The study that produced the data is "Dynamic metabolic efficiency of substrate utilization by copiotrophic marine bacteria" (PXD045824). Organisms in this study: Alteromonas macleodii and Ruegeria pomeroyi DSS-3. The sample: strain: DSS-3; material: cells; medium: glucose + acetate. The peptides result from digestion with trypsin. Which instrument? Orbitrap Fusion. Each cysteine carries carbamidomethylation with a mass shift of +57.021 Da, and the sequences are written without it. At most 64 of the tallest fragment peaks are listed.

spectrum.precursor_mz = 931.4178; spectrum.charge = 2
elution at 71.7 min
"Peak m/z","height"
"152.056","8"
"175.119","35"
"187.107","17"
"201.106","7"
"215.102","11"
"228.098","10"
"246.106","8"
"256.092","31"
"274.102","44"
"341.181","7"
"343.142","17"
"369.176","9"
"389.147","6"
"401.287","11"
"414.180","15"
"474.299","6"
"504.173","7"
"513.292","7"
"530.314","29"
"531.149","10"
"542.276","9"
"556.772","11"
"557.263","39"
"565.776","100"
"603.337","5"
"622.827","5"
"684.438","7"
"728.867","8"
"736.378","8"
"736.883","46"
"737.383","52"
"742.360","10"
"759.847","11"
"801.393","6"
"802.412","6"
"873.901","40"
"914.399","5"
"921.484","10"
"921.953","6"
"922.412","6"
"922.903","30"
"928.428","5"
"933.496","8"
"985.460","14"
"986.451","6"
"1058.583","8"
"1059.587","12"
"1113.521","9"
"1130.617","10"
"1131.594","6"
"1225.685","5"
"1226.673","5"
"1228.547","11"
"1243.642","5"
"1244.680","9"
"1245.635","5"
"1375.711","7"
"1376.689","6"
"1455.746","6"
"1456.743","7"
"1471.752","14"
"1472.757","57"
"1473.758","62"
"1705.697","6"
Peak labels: y(1) +R 175.119; y(4) +AQR 530.314; y(9) 2+ 565.776; y(12) 2+ +CLD 759.847; y(14) 2+ +VE 873.901; b(2) +DV 215.102; b(4) +EC 504.173; y(4)-NH3 513.292; y(6)-NH3 742.360; y(8)-NH3 985.460; y(9)-NH3 1113.521; y(9)-H2O 2+ 556.772; y(9)-NH3 2+ 557.263; y(10)-NH3 1228.547; a(2) 187.107; prec-H2O 2+ 922.412; prec-NH3 2+ 922.903; internal-VEC 389.147
Sequence: DVECLDQGWNDAQRR (0.99)
Modified residues: only the fixed ones | Molecular formula: C75H116N26O28S | Calculated monoisotopic mass: 1860.8173 Da | Precursor mass error: +2.0 ppm | Bond coverage: 7 of 14 | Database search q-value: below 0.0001 | Precursor neutral mass: 1860.821 Da